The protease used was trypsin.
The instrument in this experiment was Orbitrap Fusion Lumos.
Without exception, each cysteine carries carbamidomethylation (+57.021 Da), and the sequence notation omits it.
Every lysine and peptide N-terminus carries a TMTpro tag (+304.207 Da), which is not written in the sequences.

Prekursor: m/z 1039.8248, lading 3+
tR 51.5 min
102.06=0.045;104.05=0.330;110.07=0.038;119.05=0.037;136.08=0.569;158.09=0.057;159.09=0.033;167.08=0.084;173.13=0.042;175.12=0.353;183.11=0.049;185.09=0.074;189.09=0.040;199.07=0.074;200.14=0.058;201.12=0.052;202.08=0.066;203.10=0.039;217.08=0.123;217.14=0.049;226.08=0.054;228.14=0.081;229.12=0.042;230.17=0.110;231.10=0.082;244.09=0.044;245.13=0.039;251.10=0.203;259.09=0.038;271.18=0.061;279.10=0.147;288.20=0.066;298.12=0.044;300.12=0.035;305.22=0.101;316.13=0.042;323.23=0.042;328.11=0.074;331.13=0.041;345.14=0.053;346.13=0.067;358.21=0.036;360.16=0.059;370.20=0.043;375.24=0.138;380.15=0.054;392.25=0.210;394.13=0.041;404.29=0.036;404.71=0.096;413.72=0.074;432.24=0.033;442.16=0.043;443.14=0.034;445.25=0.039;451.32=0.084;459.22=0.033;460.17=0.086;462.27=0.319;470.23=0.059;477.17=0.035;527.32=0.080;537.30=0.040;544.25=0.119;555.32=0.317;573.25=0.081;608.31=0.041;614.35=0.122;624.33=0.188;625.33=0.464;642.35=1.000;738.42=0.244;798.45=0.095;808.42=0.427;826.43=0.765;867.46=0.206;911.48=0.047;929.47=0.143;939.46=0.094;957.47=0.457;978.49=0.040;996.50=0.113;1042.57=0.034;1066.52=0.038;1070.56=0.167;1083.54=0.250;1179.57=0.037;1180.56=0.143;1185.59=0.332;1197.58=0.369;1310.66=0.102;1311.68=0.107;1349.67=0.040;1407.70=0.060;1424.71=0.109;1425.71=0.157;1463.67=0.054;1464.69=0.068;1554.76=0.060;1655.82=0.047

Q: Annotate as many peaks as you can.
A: 175.12 is y1, 288.20 is y2, 375.24 is y3, 462.27 is y4, 625.33 is y5, 738.42 is y6, 867.46 is y7, 996.50 is y8, 1083.54 is y9, 1197.58 is y10, 1310.66 is y11, 1424.71 is y12, 392.25 is b1, 555.32 is b2, 642.35 is b3, 826.43 is b5, 957.47 is b6, 1070.56 is b7, 1185.59 is b8, 1463.67 is b10, 158.09 is y1-17, 271.18 is y2-17, 358.21 is y3-17, 445.25 is y4-17, 608.31 is y5-17, 978.49 is y8-18, 1066.52 is y9-17, 1179.57 is y10-18, 1180.56 is y10-17, 537.30 is b2-18, 624.33 is b3-18, 808.42 is b5-18, 939.46 is b6-18, 527.32 is a2, 614.35 is a3, 929.47 is a6, 1042.57 is a7, 167.08 is int. SP-18, 173.13 is int. SL-28, 183.11 is int. SL-18, 185.09 is int. SP, 189.09 is int. DT-28, 199.07 is int. DT-18, 200.14 is int. NL-28, 201.12 is int. SL, 202.08 is int. NS, 203.10 is int. TE-28, 217.08 is int. DT, 217.14 is int. ML-28, 226.08 is int. EN-18, 228.14 is int. NL, 229.12 is int. LD, 231.10 is int. TE, 244.09 is int. EN, 245.13 is int. ML, 251.10 is int. YS, 259.09 is int. EE, 279.10 is int. DY, 298.12 is int. PSM-18, 316.13 is int. PSM, 328.11 is int. DTE-18, 331.13 is int. NSE, 345.14 is int. TEN, 346.13 is int. DTE, 360.16 is int. MLD, 380.15 is int. YDT, 394.13 is int. DYD, 460.17 is int. DTEN, 544.25 is int. PSMLD, 102.06 is immonium E, 104.05 is immonium M, 136.08 is immonium Y, 305.22 is cleaved tag, 1425.71 is y12 isotope

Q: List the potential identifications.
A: SYSPSMLDYDTENLNSEEIYSSLR
Probability: 99%
Also possible: none in contention

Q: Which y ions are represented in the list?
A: y1, y2, y3, y4, y5, y6, y7, y8, y9, y10, y11 and y12.

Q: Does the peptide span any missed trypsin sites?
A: No.

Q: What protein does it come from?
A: CLIP-associating protein 1 (Clasp1, Q80TV8), residues 1157 to 1180.